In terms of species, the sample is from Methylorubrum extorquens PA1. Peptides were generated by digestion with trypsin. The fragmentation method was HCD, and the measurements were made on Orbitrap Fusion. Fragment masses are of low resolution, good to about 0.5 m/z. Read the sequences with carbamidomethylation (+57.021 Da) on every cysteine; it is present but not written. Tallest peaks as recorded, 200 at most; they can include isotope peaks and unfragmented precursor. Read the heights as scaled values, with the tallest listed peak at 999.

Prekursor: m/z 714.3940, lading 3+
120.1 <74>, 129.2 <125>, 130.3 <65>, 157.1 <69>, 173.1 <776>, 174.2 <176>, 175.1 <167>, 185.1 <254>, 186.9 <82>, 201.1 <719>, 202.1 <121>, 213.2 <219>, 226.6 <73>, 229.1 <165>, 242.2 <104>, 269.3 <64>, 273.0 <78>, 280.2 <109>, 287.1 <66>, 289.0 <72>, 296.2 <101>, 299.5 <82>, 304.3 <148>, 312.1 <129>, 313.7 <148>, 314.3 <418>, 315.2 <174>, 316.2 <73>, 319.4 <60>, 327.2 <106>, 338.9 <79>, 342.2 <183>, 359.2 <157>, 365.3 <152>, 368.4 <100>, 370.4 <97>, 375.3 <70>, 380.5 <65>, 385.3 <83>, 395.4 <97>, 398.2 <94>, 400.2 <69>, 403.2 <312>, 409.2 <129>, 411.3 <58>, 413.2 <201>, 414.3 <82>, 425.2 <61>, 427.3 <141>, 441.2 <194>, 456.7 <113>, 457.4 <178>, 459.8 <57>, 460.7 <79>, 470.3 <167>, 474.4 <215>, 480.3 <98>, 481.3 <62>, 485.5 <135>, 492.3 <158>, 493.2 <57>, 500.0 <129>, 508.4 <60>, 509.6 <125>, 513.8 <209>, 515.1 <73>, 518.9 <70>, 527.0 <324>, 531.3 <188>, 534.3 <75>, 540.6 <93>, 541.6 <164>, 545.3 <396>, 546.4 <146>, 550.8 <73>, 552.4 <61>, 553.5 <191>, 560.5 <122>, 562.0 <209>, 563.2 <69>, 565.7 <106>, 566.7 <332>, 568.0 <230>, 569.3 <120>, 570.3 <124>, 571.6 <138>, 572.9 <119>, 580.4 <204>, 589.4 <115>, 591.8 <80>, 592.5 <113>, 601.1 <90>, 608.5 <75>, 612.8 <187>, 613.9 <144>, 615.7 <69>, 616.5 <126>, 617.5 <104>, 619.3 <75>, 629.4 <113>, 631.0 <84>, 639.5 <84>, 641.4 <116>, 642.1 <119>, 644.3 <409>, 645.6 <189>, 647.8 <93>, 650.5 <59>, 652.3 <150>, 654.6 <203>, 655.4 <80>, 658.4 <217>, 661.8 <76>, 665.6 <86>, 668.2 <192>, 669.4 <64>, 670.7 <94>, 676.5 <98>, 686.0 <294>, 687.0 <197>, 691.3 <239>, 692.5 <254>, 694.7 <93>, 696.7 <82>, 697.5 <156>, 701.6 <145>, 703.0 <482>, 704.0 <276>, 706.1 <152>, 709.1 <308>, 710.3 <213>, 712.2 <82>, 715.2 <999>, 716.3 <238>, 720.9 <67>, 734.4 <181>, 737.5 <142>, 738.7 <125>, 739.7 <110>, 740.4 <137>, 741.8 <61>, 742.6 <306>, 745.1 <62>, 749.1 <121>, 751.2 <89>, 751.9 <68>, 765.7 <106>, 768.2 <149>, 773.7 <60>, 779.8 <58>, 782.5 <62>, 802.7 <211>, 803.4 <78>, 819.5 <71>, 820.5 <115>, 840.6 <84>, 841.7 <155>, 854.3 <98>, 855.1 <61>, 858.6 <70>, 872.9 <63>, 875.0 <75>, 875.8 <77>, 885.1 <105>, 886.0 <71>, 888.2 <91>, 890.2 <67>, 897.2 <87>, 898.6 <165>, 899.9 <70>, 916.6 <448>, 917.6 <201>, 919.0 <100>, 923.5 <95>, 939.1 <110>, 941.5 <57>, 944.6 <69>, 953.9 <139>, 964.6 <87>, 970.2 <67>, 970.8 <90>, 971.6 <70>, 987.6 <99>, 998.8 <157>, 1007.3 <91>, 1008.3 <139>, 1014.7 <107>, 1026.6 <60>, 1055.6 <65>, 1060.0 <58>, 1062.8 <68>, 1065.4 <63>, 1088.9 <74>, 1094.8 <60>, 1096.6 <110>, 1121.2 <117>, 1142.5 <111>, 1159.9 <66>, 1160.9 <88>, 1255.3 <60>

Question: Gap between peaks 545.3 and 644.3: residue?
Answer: The interval measures 99.0 and matches valine (V), residue mass 99.1.

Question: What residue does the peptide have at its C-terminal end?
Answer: That is arginine (R).

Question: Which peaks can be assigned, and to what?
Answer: 173.1: a2; 201.1: b2; 304.3: y2; 314.3: b3; 403.2: y3; 413.2: b4; 474.4: y4; 508.4: b5-H2O; 545.3: y5; 546.4: y5 isotope; 580.4: y12++; 641.4: b6; 644.3: y6; 751.2: y15++; 916.6: y9; 917.6: y9 isotope; 987.6: y10

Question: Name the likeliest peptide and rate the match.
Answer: TVLVLDPMLATANSAVAAVER [almost certain]

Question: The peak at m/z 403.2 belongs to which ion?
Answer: For m/z 403.2, the assignment is y3: the last 3 residues (VER), charge 1+.

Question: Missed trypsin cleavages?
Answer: It has none.

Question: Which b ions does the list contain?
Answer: b2, b3, b4 and b6.

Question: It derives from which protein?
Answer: Uracil phosphoribosyltransferase (upp, A0A1S1P807), residues 133 to 153.